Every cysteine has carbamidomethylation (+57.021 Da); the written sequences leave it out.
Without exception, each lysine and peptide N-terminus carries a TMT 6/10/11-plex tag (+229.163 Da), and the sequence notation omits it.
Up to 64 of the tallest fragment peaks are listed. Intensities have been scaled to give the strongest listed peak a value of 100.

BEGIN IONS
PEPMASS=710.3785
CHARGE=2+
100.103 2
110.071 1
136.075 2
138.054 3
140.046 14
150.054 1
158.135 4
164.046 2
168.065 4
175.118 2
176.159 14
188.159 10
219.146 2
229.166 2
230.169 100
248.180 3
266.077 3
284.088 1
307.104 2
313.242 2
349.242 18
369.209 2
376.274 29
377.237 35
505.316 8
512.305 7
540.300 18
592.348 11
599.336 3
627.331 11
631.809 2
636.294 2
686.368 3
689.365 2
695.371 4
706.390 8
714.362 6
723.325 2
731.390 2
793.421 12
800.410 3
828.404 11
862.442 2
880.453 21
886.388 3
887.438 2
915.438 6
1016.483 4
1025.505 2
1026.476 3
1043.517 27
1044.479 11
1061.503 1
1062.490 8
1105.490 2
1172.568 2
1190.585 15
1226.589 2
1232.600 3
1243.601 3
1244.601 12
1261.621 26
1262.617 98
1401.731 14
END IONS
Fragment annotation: y_1 +K (376.27) | y_2 +E (505.32) | y_3 +S (592.35) | y_4 +N (706.39) | y_5 +S (793.42) | y_6 +S (880.45) | y_7 +Y (1043.52) | b_1 +F (377.24) | b_2 +Y (540.30) | b_3 +S (627.33) | b_4 +S (714.36) | b_5 +N (828.40) | b_6 +S (915.44) | b_7 +E (1044.48) | y_4-NH3 (689.37) | y_6-H2O (862.44) | y_7-H2O (1025.51) | b_7-H2O (1026.48) | a_1 (349.24) | a_2 (512.31) | a_3 (599.34) | a_4 (686.37) | a_5 (800.41) | a_6 (887.44) | a_7 (1016.48) | Y immonium (136.08) | cleaved tag (230.17)
ID: FYSSNSEK
P(correct): 99%
Mods: only the fixed ones; Elemental formula: C58[13C]8H100N12[15N]2O20; Theoretical neutral mass: 1418.7447 Da; Precursor mass error: -1.6 ppm; Matched intensity: 57%; Source protein: Histidine kinase/HSP90-like ATPase domain-containing protein (NEMVEDRAFT_v1g181671, A7RT97); Organism: Nematostella vectensis

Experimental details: Sample species: Nematostella vectensis. Recorded for this sample: material: decellularized mesoglea (extracellular matrix). Digested with trypsin. Instrument for these spectra: Q Exactive.